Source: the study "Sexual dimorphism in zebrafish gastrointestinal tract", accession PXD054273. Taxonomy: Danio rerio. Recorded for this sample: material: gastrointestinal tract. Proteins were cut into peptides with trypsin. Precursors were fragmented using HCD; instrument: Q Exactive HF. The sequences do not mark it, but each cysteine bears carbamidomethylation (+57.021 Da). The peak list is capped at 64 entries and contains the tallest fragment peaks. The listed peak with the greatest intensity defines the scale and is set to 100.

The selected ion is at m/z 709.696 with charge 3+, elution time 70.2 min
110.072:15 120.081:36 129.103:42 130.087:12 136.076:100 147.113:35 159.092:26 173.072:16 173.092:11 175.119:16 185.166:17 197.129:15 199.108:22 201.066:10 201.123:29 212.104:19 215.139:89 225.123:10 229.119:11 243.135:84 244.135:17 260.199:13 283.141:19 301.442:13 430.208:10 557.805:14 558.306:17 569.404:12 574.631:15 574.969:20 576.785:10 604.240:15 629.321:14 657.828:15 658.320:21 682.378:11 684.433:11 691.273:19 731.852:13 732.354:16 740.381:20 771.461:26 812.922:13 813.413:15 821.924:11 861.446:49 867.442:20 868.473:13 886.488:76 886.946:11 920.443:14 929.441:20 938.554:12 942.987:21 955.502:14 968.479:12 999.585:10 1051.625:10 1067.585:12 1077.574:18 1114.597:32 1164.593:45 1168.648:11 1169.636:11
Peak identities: 136.076 imm(Y) | 215.139 a2 | 243.135 b2 | 861.446 y14++ | 1164.593 y9 | 129.103 y1-H2O | 120.081 imm(F) | 147.113 y1 | 942.987 y15++ | 574.969 y14+++ M+1 | 283.141 internal PGQ | 558.306 internal PGQFK | 574.631 y14+++ | 110.072 imm(H) | 812.922 y13++ | 260.199 y2 | 130.087 y1-NH3 | 225.123 b2-H2O | 430.208 internal PGQF
Peptide call: ELYPGQFKPTVCHYFIK
Confidence: probable
Lower-ranked matches: none in contention
Calculated monoisotopic mass: 2126.0659 Da
Bond coverage: 6 of 16
Source protein: NAD-dependent protein deacetylase sirtuin-2 isoform X1 (sirt2, A0AC58HA43)
Location: 99-115